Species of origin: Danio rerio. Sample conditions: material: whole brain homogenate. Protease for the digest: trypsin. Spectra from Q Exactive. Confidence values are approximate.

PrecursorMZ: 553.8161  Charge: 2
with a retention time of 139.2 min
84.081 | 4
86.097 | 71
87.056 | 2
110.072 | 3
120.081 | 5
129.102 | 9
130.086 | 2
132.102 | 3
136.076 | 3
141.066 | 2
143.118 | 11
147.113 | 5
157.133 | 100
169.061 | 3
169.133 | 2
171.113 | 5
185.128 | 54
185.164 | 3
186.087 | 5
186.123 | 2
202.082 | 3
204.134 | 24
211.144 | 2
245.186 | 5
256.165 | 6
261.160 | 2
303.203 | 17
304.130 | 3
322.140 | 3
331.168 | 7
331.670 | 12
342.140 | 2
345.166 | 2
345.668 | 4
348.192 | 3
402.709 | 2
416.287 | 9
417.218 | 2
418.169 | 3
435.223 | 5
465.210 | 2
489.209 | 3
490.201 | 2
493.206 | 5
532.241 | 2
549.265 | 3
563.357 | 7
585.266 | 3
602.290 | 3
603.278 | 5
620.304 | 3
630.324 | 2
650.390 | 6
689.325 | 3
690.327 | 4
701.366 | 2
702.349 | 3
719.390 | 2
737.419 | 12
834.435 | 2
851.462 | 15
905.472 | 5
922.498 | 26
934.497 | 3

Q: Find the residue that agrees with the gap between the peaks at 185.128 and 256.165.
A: For a gap of 71.037, the match is alanine (A), with residue mass 71.037.

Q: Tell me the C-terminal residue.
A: Lysine (K)

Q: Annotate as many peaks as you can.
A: Imm-K-NH3 = 84.081; Imm-L/I = 86.097; Imm-N = 87.056; Imm-F = 120.081; y1-H2O = 129.102; y1-NH3 = 130.086; y1 = 147.113; a2 = 157.133; b2 = 185.128; internal-AN = 186.087; y2-H2O = 186.123; internal-NS = 202.082; y2 = 204.134; b3 = 256.165; internal-FL = 261.160; y3 = 303.203; internal-SSF-H2O = 304.130; internal-SSF = 322.140; internal-SFL = 348.192; y4 = 416.287; internal-SSFL = 435.223; y5 = 563.357; y6 = 650.390; y7 = 737.419; y8-NH3 = 834.435; y8 = 851.462; y9-NH3 = 905.472; y9 = 922.498

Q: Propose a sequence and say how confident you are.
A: ALANSSFLVGK - almost certain

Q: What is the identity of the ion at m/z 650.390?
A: m/z 650.390 is assigned as y6, that is, the last 6 residues (SFLVGK), charge 1+.

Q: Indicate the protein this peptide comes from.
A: Glutathione S-transferase, alpha tandem duplicate 1 isoform X1 (gsta.1, A0AC58H0S2), residues 148 to 158 (shared; other genes: 2).

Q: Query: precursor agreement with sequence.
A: theoretical_mz=553.8139; error=+4.1 ppm.